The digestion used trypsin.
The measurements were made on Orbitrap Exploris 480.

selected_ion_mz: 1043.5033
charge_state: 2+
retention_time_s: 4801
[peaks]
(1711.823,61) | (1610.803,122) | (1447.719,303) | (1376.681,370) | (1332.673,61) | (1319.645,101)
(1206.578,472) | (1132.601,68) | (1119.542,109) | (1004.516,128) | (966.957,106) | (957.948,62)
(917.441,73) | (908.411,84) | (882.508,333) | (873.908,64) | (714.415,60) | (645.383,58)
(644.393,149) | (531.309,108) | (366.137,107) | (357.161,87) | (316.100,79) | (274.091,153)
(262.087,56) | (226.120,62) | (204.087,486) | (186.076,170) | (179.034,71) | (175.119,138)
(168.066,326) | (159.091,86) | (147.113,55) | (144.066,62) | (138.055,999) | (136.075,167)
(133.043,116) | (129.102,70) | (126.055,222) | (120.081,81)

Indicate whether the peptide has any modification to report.
Yes - carbamidomethylation on C3.

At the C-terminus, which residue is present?
The residue is arginine (R).

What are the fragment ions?
| m/z | ion |
|---|---|
| 175.119 | y1 +R |
| 531.309 | y4 +GWI |
| 644.393 | y5 +I |
| 1004.516 | y9 |
| 1119.542 | y10 +D |
| 1206.578 | y11 +S |
| 1319.645 | y12 +I |
| 1376.681 | y13 +G |
| 1447.719 | y14 +A |
| 1711.823 | y16 +TY |
| 357.161 | b3-H2O |
| 133.043 | immonium C(cam) |
| 136.075 | immonium Y |
| 159.091 | immonium W |

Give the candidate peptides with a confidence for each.
LTC(+57.02)TYAGISDSSADIGWIR (prob. 0.99)

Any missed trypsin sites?
No.

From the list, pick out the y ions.
y1, y4, y5, y9, y10, y11, y12, y13, y14 and y16.

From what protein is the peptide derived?
Immunoglobulin heavy variable 10-1 (A0A8P4JYJ8), residues 44 to 62.

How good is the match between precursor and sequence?
Computed m/z 1043.4991, giving +4.0 ppm error.